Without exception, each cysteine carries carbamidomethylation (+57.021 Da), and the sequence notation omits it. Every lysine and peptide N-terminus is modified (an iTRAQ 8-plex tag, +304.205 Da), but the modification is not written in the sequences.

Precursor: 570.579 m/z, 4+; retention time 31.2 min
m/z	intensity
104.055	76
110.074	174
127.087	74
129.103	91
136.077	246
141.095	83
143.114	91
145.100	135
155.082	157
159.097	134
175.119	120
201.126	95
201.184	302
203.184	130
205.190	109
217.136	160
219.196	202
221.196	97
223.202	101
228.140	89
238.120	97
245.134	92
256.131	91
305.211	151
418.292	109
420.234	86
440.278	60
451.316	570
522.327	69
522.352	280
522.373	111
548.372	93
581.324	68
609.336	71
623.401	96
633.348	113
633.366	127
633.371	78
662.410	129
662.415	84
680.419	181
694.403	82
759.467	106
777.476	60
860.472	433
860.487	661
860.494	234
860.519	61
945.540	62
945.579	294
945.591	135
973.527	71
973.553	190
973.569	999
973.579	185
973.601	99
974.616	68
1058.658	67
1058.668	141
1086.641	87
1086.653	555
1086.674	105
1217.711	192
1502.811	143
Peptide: RGDINLLMLGDPGTAK
Confidence: very strong, 99%
Elemental formula: C85[13C]14H171N27[15N]2O29S; Calculated monoisotopic mass: 2278.2929 Da; Matched intensity: 46%; Taxon: Felis catus; Measured neutral mass: 2278.287 Da; Residues whose order the peaks leave open: R1-D3, I4-N5, M8-G10
Assigned peaks: immonium M = 104.055, internal PG-CO = 127.087, internal PG = 155.082, intact tag = 305.211, y1 = 451.316, y2 = 522.352, y3 = 623.401, b3 = 633.366, y4-H2O = 662.415, y4 = 680.419, b10^2+ = 694.403, y5-H2O = 759.467, y5 = 777.476, b5 = 860.487, a6 = 945.579, b6 = 973.569, a7 = 1058.658, b7 = 1086.653, b11 = 1502.811

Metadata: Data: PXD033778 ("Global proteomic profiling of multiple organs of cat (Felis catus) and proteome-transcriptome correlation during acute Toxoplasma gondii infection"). Organism(s): Felis catus. The proteins were cleaved with trypsin. The instrument in this experiment was TripleTOF 5600.